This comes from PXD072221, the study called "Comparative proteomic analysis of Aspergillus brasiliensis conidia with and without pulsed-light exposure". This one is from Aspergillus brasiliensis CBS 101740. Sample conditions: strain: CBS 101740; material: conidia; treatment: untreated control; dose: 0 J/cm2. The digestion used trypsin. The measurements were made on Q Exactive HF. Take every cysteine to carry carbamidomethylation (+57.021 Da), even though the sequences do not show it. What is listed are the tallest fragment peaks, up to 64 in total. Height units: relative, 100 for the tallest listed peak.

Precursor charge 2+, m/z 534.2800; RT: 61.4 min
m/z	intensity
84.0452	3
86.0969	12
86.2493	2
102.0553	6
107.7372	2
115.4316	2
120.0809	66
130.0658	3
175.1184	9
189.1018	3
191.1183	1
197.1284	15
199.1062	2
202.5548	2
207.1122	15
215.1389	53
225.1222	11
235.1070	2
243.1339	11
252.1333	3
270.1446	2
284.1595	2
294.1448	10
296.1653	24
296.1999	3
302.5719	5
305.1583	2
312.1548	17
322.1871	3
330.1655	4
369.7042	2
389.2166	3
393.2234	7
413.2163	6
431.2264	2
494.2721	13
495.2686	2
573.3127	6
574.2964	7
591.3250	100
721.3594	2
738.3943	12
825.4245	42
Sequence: ELSFPTAFR - 0.99
Chemical formula: C50H74N12O14
Theoretical neutral mass: 1066.5447 Da
Precursor mass error: +0.7 ppm
Explained intensity: 87%
Protein's organism: Aspergillus brasiliensis
Precursor neutral mass: 1066.545 Da
Assignments:
591.3250 y5
120.0809 Imm-F
215.1389 a2
825.4245 y7
296.1653 y5^2
312.1548 b3-18
207.1122 SF-28 internal
494.2721 y4
738.3943 y6
86.0969 Imm-L/I
243.1339 b2
225.1222 b2-18
175.1184 y1
393.2234 y3
102.0553 a1
573.3127 y5-18
413.2163 y7^2
330.1655 b3
84.0452 Imm-E-18
252.1333 PTA-18 internal
322.1871 y2
369.7042 y6^2
199.1062 PT internal
305.1583 y2-17
235.1070 SF internal
270.1446 PTA internal
721.3594 y6-17